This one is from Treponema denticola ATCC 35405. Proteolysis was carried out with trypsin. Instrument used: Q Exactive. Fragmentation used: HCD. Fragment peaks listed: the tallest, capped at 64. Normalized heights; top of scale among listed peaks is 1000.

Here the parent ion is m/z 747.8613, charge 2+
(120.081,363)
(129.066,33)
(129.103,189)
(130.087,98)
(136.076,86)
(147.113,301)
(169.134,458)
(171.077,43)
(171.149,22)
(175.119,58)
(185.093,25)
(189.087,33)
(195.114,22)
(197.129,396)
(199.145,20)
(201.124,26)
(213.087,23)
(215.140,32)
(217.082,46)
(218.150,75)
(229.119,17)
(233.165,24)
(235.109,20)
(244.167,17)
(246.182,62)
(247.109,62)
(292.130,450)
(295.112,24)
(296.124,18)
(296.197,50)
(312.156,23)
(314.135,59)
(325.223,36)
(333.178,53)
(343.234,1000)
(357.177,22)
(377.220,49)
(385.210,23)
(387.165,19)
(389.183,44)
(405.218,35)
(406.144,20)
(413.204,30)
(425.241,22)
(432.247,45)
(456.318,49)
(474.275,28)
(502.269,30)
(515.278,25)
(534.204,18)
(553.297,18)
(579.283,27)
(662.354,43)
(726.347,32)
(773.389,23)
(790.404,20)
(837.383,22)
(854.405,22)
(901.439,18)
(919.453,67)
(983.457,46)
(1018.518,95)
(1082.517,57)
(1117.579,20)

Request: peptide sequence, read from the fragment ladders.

Precursor neutral mass is 1493.708 Da (m/z 747.8613, charge state 2+).

Series: y; read from: C-terminus; start: water plus a proton (19.018):
y1 147.113: +128.095 = K
y2 218.150: +71.037 = A
y3 333.178: +115.028 = D
y4 432.247: +99.069 = V
y5 579.283: +147.036 = M(+15.99)
y6 726.347: +147.064 = F
y7 854.405: +128.058 = Q
y8 983.457: +129.052 = E
y9 1082.517: +99.060 = V
End of the y ladder to MH+: 412.20 = a gap, not read here

b series, reading in from the N-terminus, initial value a proton (1.007):
b2 217.082: +216.075 = a gap that could be D + T, or E + S
b3 314.135: +97.053 = P
b4 413.204: +99.069 = V

Sequence with mass gaps: <gap 216.075>PVVEQFM[Oxidation]VDAK.

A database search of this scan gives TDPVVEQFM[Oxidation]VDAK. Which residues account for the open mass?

Gap 216.075 -> TD (216.075)
Whole peptide: calculated 1493.707 Da, measured 1493.708.

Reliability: 0.99
Annotation:
mz,ion
120.081,imm F
129.103,y1-H2O
130.087,y1-NH3
147.113,y1
189.087,a2
201.124,y2-NH3
217.082,b2
218.150,y2
296.124,b3-H2O
296.197,int PVV
312.156,int DPV
314.135,b3
333.178,y3
357.177,int VEQ
385.210,a4
413.204,b4
425.241,int PVVE
432.247,y4
553.297,int PVVEQ
579.283,y5
662.354,y6-CH4SO
726.347,y6
837.383,y7-NH3
854.405,y7
919.453,y8-CH4SO
983.457,y8
1018.518,y9-CH4SO
1082.517,y9